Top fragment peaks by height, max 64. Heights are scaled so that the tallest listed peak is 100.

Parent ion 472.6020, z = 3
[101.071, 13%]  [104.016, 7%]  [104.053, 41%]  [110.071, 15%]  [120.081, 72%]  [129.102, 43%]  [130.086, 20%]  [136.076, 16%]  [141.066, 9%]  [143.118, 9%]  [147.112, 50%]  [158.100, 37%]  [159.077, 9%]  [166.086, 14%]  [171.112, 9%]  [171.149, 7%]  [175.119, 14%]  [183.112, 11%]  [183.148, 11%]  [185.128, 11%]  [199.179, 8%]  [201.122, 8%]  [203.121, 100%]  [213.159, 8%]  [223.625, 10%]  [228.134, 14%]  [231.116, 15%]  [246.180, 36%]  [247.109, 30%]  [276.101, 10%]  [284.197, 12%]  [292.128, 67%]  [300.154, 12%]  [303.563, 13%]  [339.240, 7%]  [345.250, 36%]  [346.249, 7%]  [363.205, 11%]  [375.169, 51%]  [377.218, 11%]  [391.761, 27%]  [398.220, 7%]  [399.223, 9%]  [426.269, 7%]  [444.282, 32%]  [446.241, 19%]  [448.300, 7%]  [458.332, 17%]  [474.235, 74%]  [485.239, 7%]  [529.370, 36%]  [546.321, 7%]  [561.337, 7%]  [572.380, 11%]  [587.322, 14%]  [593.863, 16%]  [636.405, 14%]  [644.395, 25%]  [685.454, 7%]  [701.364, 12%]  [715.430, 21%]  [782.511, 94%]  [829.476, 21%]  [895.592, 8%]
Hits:
1. VM[Oxidation]QVLNADAIVVK | confident
Theoretical neutral mass: 1414.7854 Da; Mass error: -0.9 ppm; Intensity explained: 44%; Protein: Staphylococcal nuclease domain-containing protein 1 (SND1, Q863B3); Protein positions: 347-359; Observed mass: 1414.784 Da
Assigned peaks:
m/z 101.071: Q immonium
m/z 104.053: M immonium
m/z 129.102: y1-H2O
m/z 130.086: y1-NH3
m/z 147.112: y1
m/z 183.112: b2-CH4SO
m/z 246.180: y2
m/z 247.109: b2
m/z 284.197: internal AIV
m/z 300.154: internal DAI
m/z 345.250: y3
m/z 375.169: b3
m/z 399.223: internal DAIV
m/z 446.241: a4
m/z 458.332: y4
m/z 474.235: b4
m/z 529.370: y5
m/z 587.322: b5
m/z 644.395: y6
m/z 701.364: b6
m/z 715.430: y7
m/z 829.476: y8
Further peaks fit a co-eluting peptide: MVSGFIPLKPTVK/3 at m/z 472.95, with b2 231.116, y4 444.282, y6 685.454, y7 782.511, y8 895.592

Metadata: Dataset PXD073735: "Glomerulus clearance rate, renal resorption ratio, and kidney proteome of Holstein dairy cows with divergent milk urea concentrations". Species: Bos taurus. Experimental condition: strain: German Holstein; material: kidney cortex and medulla; medium: total mixed ration, 15% crude protein. The digesting enzyme was trypsin. Instrument: Q Exactive HF.